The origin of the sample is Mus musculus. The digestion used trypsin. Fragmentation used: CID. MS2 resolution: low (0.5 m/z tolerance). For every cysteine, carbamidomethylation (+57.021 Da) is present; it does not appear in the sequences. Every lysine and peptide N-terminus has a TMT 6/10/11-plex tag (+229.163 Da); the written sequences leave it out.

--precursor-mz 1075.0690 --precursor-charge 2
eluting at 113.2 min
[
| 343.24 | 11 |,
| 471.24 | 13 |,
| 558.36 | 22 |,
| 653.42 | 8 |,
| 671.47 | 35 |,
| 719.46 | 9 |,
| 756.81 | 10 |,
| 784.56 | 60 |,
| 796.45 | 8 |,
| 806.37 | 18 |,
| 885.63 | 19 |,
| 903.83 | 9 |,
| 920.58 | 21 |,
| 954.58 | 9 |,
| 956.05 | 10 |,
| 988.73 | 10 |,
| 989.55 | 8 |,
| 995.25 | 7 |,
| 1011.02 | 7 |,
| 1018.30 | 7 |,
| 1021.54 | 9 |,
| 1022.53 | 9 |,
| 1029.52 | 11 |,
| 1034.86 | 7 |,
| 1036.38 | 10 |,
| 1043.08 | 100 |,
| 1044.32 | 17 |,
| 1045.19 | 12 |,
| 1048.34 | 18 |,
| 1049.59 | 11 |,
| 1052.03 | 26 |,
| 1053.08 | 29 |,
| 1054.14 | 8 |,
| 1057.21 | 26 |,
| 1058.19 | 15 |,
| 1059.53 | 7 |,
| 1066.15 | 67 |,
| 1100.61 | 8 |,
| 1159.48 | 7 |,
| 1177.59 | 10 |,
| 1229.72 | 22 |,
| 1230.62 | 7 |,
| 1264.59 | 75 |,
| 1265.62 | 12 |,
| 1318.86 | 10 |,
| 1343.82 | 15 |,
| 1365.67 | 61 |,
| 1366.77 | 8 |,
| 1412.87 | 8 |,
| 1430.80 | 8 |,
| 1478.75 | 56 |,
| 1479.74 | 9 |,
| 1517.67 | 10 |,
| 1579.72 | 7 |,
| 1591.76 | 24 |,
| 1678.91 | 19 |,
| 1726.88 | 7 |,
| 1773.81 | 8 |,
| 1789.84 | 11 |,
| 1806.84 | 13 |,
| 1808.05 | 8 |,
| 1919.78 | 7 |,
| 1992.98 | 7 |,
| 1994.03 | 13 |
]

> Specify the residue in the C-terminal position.
Arginine, symbol R.

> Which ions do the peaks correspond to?
719.46  y(7)
806.37  y(8)
920.58  y(9)
1049.59  y(10)
1177.59  y(11)
1264.59  y(12)
1365.67  y(13)
1478.75  y(14)
1591.76  y(15)
796.45  y(15) 2+
1678.91  y(16)
1806.84  y(17)
471.24  b(2)
558.36  b(3)
671.47  b(4)
784.56  b(5)
885.63  b(6)
1100.61  b(8)
1229.72  b(9)
1343.82  b(10)
1430.80  b(11)
1159.48  y(11)-H2O
653.42  b(4)-H2O
954.58  b(7)-H2O
1412.87  b(11)-H2O
343.24  y(3) or b(1)
1789.84  y(17)-NH3 or b(15)-NH3
1066.15  precursor-H2O 2+
1230.62  b(9) isotope
1265.62  y(12) isotope
1366.77  y(13) isotope
1479.74  y(14) isotope

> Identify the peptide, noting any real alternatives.
LQSLLTSQENSSTTSPAR (99%)

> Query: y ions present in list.
y7, y8, y9, y10, y11, y12, y13, y14, y15, y16 and y17.

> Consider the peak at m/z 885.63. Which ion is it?
mz=885.63; ion=b(6); description=the first 6 residues (LQSLLT), charge 1+

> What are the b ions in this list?
b2, b3, b4, b5, b6, b8, b9, b10 and b11.